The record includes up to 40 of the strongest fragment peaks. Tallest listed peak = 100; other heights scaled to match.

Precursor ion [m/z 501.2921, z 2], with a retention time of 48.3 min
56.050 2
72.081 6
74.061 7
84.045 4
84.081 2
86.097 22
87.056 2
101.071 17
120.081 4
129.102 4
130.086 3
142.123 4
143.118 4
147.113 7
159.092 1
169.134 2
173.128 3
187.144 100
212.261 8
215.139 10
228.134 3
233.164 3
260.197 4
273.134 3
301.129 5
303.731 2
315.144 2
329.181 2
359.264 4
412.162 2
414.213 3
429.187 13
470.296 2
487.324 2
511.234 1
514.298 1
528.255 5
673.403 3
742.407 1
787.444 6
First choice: TINWQVIK, 0.99
Monoisotopic mass: 1000.5706 Da
Matched intensity: 86%
Bonds covered: 6 of 7
Stretches of unproven order: T1-I2
Matched peaks: {"immonium V": 72.081, "a1": 74.061, "immonium Q-NH3": 84.045, "immonium K-NH3": 84.081, "immonium L/I": 86.097, "immonium N": 87.056, "immonium Q": 101.071, "y1-H2O": 129.102, "y1-NH3": 130.086, "y1": 147.113, "immonium W": 159.092, "a2": 187.144, "b2": 215.139, "internal IN": 228.134, "y2": 260.197, "internal NW-CO": 273.134, "internal NW": 301.129, "internal WQ": 315.144, "b3": 329.181, "y3": 359.264, "internal INW": 414.213, "internal NWQ": 429.187, "y4-NH3": 470.296, "y4": 487.324, "internal NWQV": 528.255, "y5": 673.403, "y6": 787.444}

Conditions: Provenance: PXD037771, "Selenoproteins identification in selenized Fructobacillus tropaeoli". Taxon: Fructobacillus tropaeoli. Recorded for this sample: strain: CRL 2034; material: cell-free extract; medium: MRSf; time: 24 h growth; extract: size-exclusion chromatography selenium peak fraction, trypsin digest. Proteins were proteolysed with trypsin. Acquired on Q Exactive HF with HCD.